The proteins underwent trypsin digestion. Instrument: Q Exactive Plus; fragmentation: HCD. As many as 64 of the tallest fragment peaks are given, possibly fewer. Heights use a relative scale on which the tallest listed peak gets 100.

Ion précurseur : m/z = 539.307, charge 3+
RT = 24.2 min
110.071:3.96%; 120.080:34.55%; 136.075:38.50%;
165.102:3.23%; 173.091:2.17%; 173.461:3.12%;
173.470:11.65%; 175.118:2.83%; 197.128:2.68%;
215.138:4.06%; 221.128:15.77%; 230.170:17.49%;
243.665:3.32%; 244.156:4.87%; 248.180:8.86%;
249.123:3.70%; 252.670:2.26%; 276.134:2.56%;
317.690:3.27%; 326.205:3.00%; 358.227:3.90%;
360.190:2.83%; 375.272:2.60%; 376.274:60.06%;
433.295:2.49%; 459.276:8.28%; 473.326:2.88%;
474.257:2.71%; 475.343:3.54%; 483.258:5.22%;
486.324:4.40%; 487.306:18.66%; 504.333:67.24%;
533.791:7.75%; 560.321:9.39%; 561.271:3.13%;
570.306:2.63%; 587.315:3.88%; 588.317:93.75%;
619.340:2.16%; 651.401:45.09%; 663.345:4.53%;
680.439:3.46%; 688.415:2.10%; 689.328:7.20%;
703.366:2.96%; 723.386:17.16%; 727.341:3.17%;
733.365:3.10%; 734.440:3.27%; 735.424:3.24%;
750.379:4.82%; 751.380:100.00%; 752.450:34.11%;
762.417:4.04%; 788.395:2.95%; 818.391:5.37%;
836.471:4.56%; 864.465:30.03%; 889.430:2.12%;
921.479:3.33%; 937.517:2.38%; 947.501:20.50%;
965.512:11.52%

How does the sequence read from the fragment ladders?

For precursor m/z 539.307 and charge 3+: neutral mass 1614.899 Da.

y series, C-terminal end first, starting from the mass of water plus a proton (19.018):
y1 376.274: +357.256 = K(+229.16)
y2 504.333: +128.059 = Q
y3 651.401: +147.068 = F
y4 752.450: +101.049 = T
Last y ion to whole peptide (MH+): 863.46 = unidentified residues

b ladder, starting at 1.007 for a proton, read from the N-terminus:
b ion 358.227: +357.220 = possibly Q, or A + G, after taking off the terminal +229.16
b ion 459.276: +101.049 = T
b ion 588.317: +129.041 = E
b ion 751.380: +163.063 = Y
b ion 864.465: +113.085 = L/I
b ion 965.512: +101.047 = T
Final b -> MH+ less water: 632.38 = unidentified residues

So far the sequence reads {357.220}TEYLTFQK(+229.16), with masses in place of the unread parts. Any L could be I.

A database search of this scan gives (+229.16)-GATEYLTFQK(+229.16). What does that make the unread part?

357.220 = (+229.16)-GA (calculated 357.222)
Peptide mass: 1614.902 Da (calculated).

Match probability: 99%
Peaks accounted for:
120.080 → Imm-F
136.075 → Imm-Y
173.091 → int AT
197.128 → int LT-H2O
215.138 → int LT
221.128 → int TF-CO
230.170 → tag ion
244.156 → y2-NH3^2
249.123 → int TF
252.670 → y2^2
276.134 → int FQ
317.690 → y3-NH3^2
326.205 → y3^2
358.227 → b2
376.274 → y1
459.276 → b3
486.324 → y2-H2O
487.306 → y2-NH3
504.333 → y2
560.321 → a4
570.306 → b4-H2O
588.317 → b4
651.401 → y3
723.386 → a5
733.365 → b5-H2O
734.440 → y4-H2O
735.424 → y4-NH3
751.380 → b5
752.450 → y4
836.471 → a6
864.465 → b6
937.517 → a7
947.501 → b7-H2O
965.512 → b7